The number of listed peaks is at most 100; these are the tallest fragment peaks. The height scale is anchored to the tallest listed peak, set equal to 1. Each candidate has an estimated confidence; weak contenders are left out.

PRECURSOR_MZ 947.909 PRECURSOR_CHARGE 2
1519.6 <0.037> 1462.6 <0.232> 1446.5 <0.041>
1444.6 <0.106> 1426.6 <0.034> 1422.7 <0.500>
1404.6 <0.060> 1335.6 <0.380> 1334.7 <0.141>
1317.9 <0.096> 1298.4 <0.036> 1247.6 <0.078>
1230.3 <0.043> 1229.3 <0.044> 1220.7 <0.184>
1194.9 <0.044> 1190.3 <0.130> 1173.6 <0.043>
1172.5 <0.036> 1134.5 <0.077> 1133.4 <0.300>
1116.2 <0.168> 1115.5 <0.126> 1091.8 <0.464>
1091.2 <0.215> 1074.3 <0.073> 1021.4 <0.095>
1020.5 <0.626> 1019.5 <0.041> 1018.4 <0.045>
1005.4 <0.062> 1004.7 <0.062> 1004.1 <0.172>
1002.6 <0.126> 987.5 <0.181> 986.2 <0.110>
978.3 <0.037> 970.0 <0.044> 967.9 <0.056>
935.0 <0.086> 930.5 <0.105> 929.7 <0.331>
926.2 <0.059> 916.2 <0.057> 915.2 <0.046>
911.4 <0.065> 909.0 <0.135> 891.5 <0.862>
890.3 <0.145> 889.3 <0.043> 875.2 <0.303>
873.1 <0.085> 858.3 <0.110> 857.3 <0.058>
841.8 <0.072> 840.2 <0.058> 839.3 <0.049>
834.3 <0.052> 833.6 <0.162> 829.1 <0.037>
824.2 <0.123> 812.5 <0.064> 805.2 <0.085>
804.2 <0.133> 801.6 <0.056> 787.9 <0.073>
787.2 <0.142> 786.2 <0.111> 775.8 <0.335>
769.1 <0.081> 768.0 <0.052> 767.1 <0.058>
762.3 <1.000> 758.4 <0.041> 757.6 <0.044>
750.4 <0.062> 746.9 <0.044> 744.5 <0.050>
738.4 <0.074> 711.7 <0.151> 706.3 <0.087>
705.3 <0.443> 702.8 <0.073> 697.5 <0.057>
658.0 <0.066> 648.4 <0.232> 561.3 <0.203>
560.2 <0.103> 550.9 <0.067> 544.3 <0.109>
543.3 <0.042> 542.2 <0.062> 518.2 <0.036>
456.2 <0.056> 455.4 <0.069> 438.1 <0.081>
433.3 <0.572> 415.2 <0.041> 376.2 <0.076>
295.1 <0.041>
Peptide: DNDGASDEAEEGGSQGK[+229.1629] (0.99)
Modifications: a TMT 6/10/11-plex tag on K17; Theoretical neutral mass: 1893.8027 Da; Matched intensity: 72%; Backbone bonds with an ion: 15 of 16; Protein match: Protein phosphatase 1B (Ppm1b, Q99NF7); Position in protein: 375-391; Measured neutral mass: 1893.803 Da
Peaks accounted for:
| m/z | ion |
|---|---|
| 376.2 | y1 |
| 415.2 | y2-H2O |
| 433.3 | y2 |
| 542.2 | b6-H2O |
| 544.3 | y3-NH3 |
| 560.2 | b6 |
| 561.3 | y3 |
| 648.4 | y4 |
| 705.3 | y5 |
| 706.3 | y5+i |
| 711.7 | y12(2+) |
| 744.5 | y6-H2O |
| 762.3 | y6 |
| 775.8 | y14(2+) |
| 786.2 | b8-H2O |
| 787.2 | b8-NH3 |
| 804.2 | b8 |
| 805.2 | b8+i |
| 833.6 | y15(2+) |
| 857.3 | b9-H2O |
| 858.3 | b9-NH3 |
| 875.2 | b9 |
| 890.3 | y16(2+) |
| 891.5 | y7 |
| 986.2 | b10-H2O |
| 1002.6 | y8-H2O |
| 1004.1 | b10 |
| 1020.5 | y8 |
| 1021.4 | y8+i |
| 1091.8 | y9 |
| 1115.5 | b11-H2O |
| 1116.2 | b11-NH3 |
| 1133.4 | b11 |
| 1134.5 | b11+i |
| 1190.3 | b12 |
| 1220.7 | y10 |
| 1229.3 | b13-H2O |
| 1247.6 | b13 |
| 1334.7 | b14 |
| 1335.6 | y11 |
| 1404.6 | y12-H2O |
| 1422.7 | y12 |
| 1444.6 | b15-H2O |
| 1462.6 | b15 |
| 1519.6 | b16 |

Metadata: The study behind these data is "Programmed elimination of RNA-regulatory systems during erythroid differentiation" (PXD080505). Organisms in this study: Homo sapiens and Mus musculus. Recorded for this sample: material: sorted blood reticulocytes; method: TMT multiplexed, SPS-MS3 with FAIMS; fraction: BPRP fraction 01. Proteins were digested with trypsin. The data were collected using CID fragmentation. Fragments were measured at unit resolution, so match them within 0.5 m/z.